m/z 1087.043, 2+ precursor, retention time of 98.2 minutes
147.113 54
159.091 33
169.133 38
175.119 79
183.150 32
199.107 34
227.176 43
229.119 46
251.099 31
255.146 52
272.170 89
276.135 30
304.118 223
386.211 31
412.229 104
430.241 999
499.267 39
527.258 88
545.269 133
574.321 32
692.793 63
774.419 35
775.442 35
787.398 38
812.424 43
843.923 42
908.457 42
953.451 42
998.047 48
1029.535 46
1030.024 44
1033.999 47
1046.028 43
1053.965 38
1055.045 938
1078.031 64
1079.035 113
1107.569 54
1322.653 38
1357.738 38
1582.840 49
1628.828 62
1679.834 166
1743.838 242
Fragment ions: {"175.119": "y1+ +R", "272.170": "y2+ +P", "430.241": "y4+ +GT", "545.269": "y5+ +D", "787.398": "y7+ +LE", "908.457": "y16++", "1029.535": "y18++ +LE", "229.119": "b2+ +DL", "1628.828": "b14+", "1743.838": "b15+ +D", "255.146": "y2-NH3+", "412.229": "y4-H2O+", "527.258": "y5-H2O+", "1055.045": "prec-CH4SO++", "1078.031": "prec-H2O++", "199.107": "internal TP", "227.176": "internal IL"}
Ranking:
1) DLEEGILALM(+15.99)RELEDGTPR [0.90]
Modifications: oxidation on M10
Formula: C91H153N25O34S
Intensity explained: 68%
Bond coverage: 8 of 18
Measured neutral mass: 2172.071 Da
Order taken from the database: E4-E12, L13-E14, G16-T17

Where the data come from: Source species: Bos taurus. Sample details: material: anterior pituitary; time: 21 weeks of age. Digestion enzyme: trypsin. Measured on Q Exactive HF (HCD).